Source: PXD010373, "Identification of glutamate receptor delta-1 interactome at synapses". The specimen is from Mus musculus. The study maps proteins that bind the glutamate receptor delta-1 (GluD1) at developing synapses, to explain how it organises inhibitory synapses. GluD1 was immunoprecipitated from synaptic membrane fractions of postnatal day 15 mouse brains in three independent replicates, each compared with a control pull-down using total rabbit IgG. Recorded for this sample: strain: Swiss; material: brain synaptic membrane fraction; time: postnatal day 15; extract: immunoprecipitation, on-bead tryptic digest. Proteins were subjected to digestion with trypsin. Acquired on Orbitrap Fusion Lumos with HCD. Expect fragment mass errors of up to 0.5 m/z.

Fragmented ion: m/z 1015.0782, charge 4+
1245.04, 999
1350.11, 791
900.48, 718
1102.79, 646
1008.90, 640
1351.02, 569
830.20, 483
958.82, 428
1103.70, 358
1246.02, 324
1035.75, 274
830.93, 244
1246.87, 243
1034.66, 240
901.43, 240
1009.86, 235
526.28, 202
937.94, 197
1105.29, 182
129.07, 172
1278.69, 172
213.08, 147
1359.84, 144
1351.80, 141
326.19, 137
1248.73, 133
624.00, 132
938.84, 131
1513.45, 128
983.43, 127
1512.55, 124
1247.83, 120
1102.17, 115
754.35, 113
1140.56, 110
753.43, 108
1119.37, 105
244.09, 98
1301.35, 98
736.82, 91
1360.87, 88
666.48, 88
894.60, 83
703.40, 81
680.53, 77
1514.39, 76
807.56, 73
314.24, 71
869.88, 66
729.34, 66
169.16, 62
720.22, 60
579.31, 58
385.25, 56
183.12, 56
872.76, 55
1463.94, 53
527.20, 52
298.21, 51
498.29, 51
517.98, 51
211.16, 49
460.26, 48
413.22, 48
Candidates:
- KVPTDVLPALPDIPLPAIHANYRPLPSLELIPSFQPK [fairly confident]
Mods: none | Chemical formula: C192H306N46O50 | Mass error: +0.5 ppm | Explained intensity: 49% | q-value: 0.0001 | Taxon: Mus musculus | Observed mass: 4056.284 Da | Residues the ladder does not order: K1-L7, P8-L10, P16-A17, A20-I31, P32-Q35, P36-K37
Ion assignments: 129.07 y1-H2O | 211.16 b2-NH3 | 244.09 y2 | 517.98 b10^2 | 624.00 b12^2 | 680.53 b13^2 | 703.40 y6 | 729.34 b14^2 | 736.82 y19^3 | 753.43 b7 | 830.20 y22^3 | 869.88 b17^2 | 900.48 y24^3 | 937.94 y25^3 | 1008.90 y27^3 | 1034.66 b10 | 1035.75 y18^2 | 1119.37 b31^3 | 1245.04 y22^2 | 1301.35 y23^2 | 1350.11 y24^2 | 1359.84 b13 | 1360.87 b13 M+1 | 1463.94 y26^2 | 1512.55 y27^2